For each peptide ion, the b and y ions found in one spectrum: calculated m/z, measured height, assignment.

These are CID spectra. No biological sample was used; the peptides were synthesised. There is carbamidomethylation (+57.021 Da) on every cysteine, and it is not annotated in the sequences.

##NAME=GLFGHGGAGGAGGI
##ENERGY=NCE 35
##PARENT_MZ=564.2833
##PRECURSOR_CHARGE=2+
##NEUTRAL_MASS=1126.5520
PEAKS
- 189.123 Th, 3 y2
- 246.145 Th, 9 y3
- 317.182 Th, 3 y4
- 318.181 Th, 2 b3
- 374.203 Th, 4 y5
- 375.203 Th, 1 b4
- 377.685 Th, 1 b9^2+
- 405.696 Th, 2 y11^2+
- 406.196 Th, 2 b10^2+
- 431.225 Th, 9 y6
- 441.714 Th, 3 b11^2+
- 470.225 Th, 15 b12^2+
- 479.230 Th, 21 y12^2+
- 498.736 Th, 100 b13^2+
- 502.262 Th, 3 y7
- 512.262 Th, 5 b5
- 535.773 Th, 5 y13^2+
- 616.305 Th, 3 y9
- 626.305 Th, 3 b7
- 697.342 Th, 11 b8
- 753.364 Th, 2 y10
- 754.363 Th, 6 b9
- 810.385 Th, 7 y11
- 811.385 Th, 10 b10
- 882.422 Th, 30 b11
- 939.443 Th, 14 b12
- 957.454 Th, 3 y12
- 996.465 Th, 20 b13

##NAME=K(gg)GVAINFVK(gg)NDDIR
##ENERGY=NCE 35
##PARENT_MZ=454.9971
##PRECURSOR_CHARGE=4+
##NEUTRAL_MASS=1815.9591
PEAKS
- 175.119 Th, 2 y1
- 200.121 Th, 2 b3^2+
- 235.640 Th, 3 b4^2+
- 259.632 Th, 3 y4^2+
- 288.203 Th, 19 y2
- 292.182 Th, 11 b5^2+
- 300.167 Th, 6 b2
- 316.654 Th, 5 y5^2+
- 325.174 Th, 1 y7^3+
- 349.203 Th, 35 b6^2+
- 374.196 Th, 18 y8^3+
- 395.896 Th, 7 b9^3+
- 399.235 Th, 18 b3
- 403.230 Th, 9 y3
- 412.211 Th, 58 y9^3+
- 422.737 Th, 35 b7^2+
- 433.910 Th, 7 b10^3+
- 437.723 Th, 71 y6^2+
- 449.905 Th, 1 y10^3+
- 470.272 Th, 39 b4
- 472.272 Th, 18 b8^2+
- 473.584 Th, 15 y11^3+
- 487.257 Th, 56 y7^2+
- 506.607 Th, 3 y12^3+
- 510.595 Th, 4 b12^3+
- 518.257 Th, 7 y4
- 525.614 Th, 4 y13^3+
- 548.290 Th, 1 b13^3+
- 560.791 Th, 77 y8^2+
- 583.356 Th, 28 b5
- 593.341 Th, 7 b9^2+
- 617.812 Th, 100 y9^2+
- 632.300 Th, 10 y5
- 650.362 Th, 3 b10^2+
- 674.354 Th, 9 y10^2+
- 697.399 Th, 13 b6
- 709.873 Th, 8 y11^2+
- 844.468 Th, 2 b7

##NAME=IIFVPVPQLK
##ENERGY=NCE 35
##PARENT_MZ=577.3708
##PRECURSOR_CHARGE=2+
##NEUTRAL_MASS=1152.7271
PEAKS
- 227.175 Th, 11 b2
- 341.218 Th, 5 y6^2+
- 374.244 Th, 24 b3
- 388.255 Th, 1 y3
- 464.287 Th, 5 y8^2+
- 473.312 Th, 41 b4
- 485.308 Th, 8 y4
- 520.829 Th, 9 y9^2+
- 669.433 Th, 5 b6
- 681.429 Th, 100 y6
- 780.498 Th, 10 y7
- 927.566 Th, 42 y8
- 1007.629 Th, 2 b9

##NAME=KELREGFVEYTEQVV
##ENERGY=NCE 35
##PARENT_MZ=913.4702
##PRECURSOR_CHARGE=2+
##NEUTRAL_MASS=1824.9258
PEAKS
- 527.330 Th, 2 b4
- 575.304 Th, 1 y5
- 626.322 Th, 2 b10^2+
- 656.373 Th, 2 b5
- 676.846 Th, 3 b11^2+
- 713.394 Th, 2 b6
- 738.367 Th, 2 y6
- 741.367 Th, 7 b12^2+
- 784.901 Th, 2 y13^2+
- 805.396 Th, 46 b13^2+
- 849.423 Th, 3 y14^2+
- 854.931 Th, 100 b14^2+
- 860.462 Th, 6 b7
- 867.409 Th, 2 y7
- 959.531 Th, 11 b8
- 1088.573 Th, 14 b9
- 1251.637 Th, 8 b10
- 1352.684 Th, 3 b11
- 1481.727 Th, 6 b12
- 1568.796 Th, 2 y13

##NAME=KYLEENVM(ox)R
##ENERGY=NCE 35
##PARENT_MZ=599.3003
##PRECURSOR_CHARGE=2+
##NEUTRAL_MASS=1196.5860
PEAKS
- 175.119 Th, 3 y1
- 292.166 Th, 17 b2
- 322.154 Th, 5 y2
- 389.193 Th, 2 b6^2+
- 397.179 Th, 2 y6^2+
- 405.250 Th, 10 b3
- 421.223 Th, 7 y3
- 438.727 Th, 1 b7^2+
- 453.721 Th, 2 y7^2+
- 512.244 Th, 1 b8^2+
- 534.292 Th, 11 b4
- 535.266 Th, 44 y4
- 663.335 Th, 9 b5
- 664.308 Th, 44 y5
- 777.378 Th, 3 b6
- 793.351 Th, 56 y6
- 876.446 Th, 6 b7
- 906.435 Th, 100 y7
- 1023.482 Th, 5 b8
- 1069.498 Th, 87 y8

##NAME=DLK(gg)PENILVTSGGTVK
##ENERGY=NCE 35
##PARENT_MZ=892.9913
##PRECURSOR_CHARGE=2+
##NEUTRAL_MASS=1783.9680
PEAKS
- 471.256 Th, 51 b3
- 548.304 Th, 3 y6
- 649.352 Th, 12 y7
- 657.867 Th, 1 y13^2+
- 697.352 Th, 1 b5
- 748.420 Th, 6 y8
- 770.404 Th, 3 b14^2+
- 778.936 Th, 39 y14^2+
- 811.394 Th, 2 b6
- 835.478 Th, 10 y15^2+
- 861.504 Th, 11 y9
- 924.479 Th, 3 b7
- 974.588 Th, 2 y10
- 1037.563 Th, 3 b8
- 1088.631 Th, 3 y11
- 1136.631 Th, 7 b9
- 1237.679 Th, 3 b10
- 1314.726 Th, 100 y13

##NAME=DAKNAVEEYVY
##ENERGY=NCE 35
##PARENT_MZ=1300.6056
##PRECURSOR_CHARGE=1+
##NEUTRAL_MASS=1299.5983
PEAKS
- 429.209 Th, 2 b4
- 500.246 Th, 3 b5
- 599.315 Th, 10 b6
- 728.357 Th, 8 b7
- 857.400 Th, 15 b8
- 986.447 Th, 2 y8
- 1020.463 Th, 38 b9
- 1114.542 Th, 6 y9
- 1119.532 Th, 100 b10
- 1185.579 Th, 15 y10

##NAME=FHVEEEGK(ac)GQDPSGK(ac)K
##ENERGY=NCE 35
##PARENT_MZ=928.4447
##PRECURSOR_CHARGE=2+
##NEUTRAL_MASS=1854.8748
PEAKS
- 285.135 Th, 11 b2
- 317.218 Th, 3 y2
- 374.240 Th, 5 y3
- 384.203 Th, 16 b3
- 461.272 Th, 3 y4
- 513.246 Th, 7 b4
- 558.325 Th, 100 y5
- 642.288 Th, 11 b5
- 672.326 Th, 2 y12^2+
- 673.352 Th, 14 y6
- 741.828 Th, 1 b13^2+
- 770.339 Th, 5 b14^2+
- 771.331 Th, 23 b6
- 786.381 Th, 7 y14^2+
- 801.410 Th, 4 y7
- 828.352 Th, 8 b7
- 855.392 Th, 21 b15^2+
- 858.432 Th, 45 y8
- 998.458 Th, 39 b8
- 1028.537 Th, 8 y9
- 1055.479 Th, 8 b9
- 1085.559 Th, 32 y10
- 1183.538 Th, 17 b10
- 1214.601 Th, 14 y11
- 1298.565 Th, 85 b11
- 1343.644 Th, 14 y12
- 1395.618 Th, 1 b12
- 1472.686 Th, 17 y13
- 1482.650 Th, 3 b13
- 1539.671 Th, 2 b14
- 1571.755 Th, 20 y14
- 1709.777 Th, 3 b15

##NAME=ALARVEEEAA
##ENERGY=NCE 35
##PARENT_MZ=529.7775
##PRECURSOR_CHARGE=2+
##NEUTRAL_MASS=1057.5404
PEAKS
- 161.092 Th, 2 y2
- 185.128 Th, 1 b2
- 256.166 Th, 1 b3
- 290.135 Th, 2 y3
- 385.214 Th, 2 b7^2+
- 412.267 Th, 3 b4
- 419.177 Th, 5 y4
- 437.717 Th, 2 y8^2+
- 449.735 Th, 30 b8^2+
- 485.254 Th, 100 b9^2+
- 494.259 Th, 3 y9^2+
- 511.335 Th, 14 b5
- 548.220 Th, 1 y5
- 640.378 Th, 9 b6
- 647.288 Th, 1 y6
- 769.420 Th, 7 b7
- 803.389 Th, 1 y7
- 874.427 Th, 3 y8
- 898.463 Th, 17 b8
- 969.500 Th, 2 b9

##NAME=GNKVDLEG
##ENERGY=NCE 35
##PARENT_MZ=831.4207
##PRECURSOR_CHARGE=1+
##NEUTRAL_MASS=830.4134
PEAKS
- 300.167 Th, 4 b3
- 399.235 Th, 25 b4
- 514.262 Th, 29 b5
- 532.261 Th, 2 y5
- 627.346 Th, 76 b6
- 660.356 Th, 11 y6
- 756.389 Th, 100 b7

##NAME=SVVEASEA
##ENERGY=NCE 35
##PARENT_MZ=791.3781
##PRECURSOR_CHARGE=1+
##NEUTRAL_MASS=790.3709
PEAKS
- 286.176 Th, 1 b3
- 377.167 Th, 3 y4
- 415.219 Th, 6 b4
- 486.256 Th, 25 b5
- 506.209 Th, 20 y5
- 573.288 Th, 32 b6
- 605.278 Th, 19 y6
- 702.330 Th, 100 b7